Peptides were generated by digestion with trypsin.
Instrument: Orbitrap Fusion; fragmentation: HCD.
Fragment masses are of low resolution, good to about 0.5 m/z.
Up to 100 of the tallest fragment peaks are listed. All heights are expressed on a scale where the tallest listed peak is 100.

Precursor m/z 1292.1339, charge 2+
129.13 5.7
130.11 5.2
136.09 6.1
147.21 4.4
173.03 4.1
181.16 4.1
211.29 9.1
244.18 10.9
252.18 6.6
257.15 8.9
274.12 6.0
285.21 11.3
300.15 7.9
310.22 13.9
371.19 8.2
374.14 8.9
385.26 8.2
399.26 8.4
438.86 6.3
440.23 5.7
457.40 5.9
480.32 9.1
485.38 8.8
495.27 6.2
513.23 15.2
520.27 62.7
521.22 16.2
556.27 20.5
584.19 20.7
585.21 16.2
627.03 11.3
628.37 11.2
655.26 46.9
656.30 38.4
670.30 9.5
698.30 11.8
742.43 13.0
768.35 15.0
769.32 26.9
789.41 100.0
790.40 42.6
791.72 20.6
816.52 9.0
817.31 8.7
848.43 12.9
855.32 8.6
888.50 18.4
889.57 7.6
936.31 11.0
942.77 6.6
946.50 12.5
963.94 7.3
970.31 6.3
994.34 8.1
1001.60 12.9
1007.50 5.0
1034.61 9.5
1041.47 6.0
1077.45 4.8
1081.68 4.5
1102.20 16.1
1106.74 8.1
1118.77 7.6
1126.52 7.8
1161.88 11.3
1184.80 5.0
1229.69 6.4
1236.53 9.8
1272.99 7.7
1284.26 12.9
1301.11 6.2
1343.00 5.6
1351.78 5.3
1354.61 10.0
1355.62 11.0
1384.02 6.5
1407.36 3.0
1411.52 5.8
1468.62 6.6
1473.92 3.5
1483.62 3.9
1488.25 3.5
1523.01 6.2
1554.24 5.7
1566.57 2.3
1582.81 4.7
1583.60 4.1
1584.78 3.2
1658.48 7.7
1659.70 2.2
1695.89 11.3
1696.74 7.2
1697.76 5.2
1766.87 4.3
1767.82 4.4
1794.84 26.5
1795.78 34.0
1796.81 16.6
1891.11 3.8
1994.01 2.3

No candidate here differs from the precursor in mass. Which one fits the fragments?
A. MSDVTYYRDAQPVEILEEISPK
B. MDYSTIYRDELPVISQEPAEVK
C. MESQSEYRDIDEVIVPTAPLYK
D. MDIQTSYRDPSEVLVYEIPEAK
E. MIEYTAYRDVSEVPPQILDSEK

Best fit: C
Ion matches (b and y): 3 for A, 8 for B, 20 for C, 4 for D and 2 for E.

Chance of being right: 0.99
Fragment ions:
y1: 147.21
y2: 310.22
y4: 520.27
y7: 789.41
y8: 888.50
y9: 1001.60
y11: 1229.69
y19++: 1118.77
b7: 855.32
b9: 1126.52
b11: 1354.61
b12: 1483.62
b12++: 742.43
b13: 1582.81
b14: 1695.89
b14++: 848.43
b15: 1794.84
y1-H2O: 129.13
b8-NH3: 994.34
a15: 1766.87
y16++ or b16++: 946.50
imm. Y: 136.09
y4 iso1: 521.22
y7 iso1: 790.40
y8 iso1: 889.57
b14 iso1: 1696.74
b15 iso1: 1795.78